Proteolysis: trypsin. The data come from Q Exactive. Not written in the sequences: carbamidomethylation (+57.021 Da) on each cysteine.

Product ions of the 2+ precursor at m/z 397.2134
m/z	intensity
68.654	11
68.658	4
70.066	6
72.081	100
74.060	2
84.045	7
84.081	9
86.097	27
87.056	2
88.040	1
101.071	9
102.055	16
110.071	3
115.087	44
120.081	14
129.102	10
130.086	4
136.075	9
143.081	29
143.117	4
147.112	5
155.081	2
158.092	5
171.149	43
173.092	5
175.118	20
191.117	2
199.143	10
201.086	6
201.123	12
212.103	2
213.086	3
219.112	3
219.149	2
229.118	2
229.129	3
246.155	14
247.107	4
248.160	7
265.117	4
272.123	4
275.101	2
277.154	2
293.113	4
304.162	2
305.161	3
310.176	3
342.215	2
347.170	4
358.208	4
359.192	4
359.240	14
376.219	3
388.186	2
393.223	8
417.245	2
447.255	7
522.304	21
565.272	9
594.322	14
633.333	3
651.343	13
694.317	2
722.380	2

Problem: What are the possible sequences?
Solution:
- AAEYLAR (high, 99%)

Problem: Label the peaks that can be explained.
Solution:
m/z 175.118: y1 +R
m/z 246.155: y2 +A
m/z 359.240: y3 +L
m/z 522.304: y4 +Y
m/z 651.343: y5 +E
m/z 722.380: y6 +A
m/z 143.081: b2 +AA
m/z 272.123: b3 +E
m/z 158.092: y1-17
m/z 229.129: y2-17
m/z 342.215: y3-17
m/z 633.333: y5-18
m/z 115.087: a2
m/z 84.045: immonium E-18
m/z 86.097: immonium L/I
m/z 102.055: immonium E
m/z 136.075: immonium Y
Looks chimeric with: VVFAQTK (2+), giving y1 147.112, b2 199.143, y2 248.160, y3 376.219, b4 417.245, y4 447.255, y5 594.322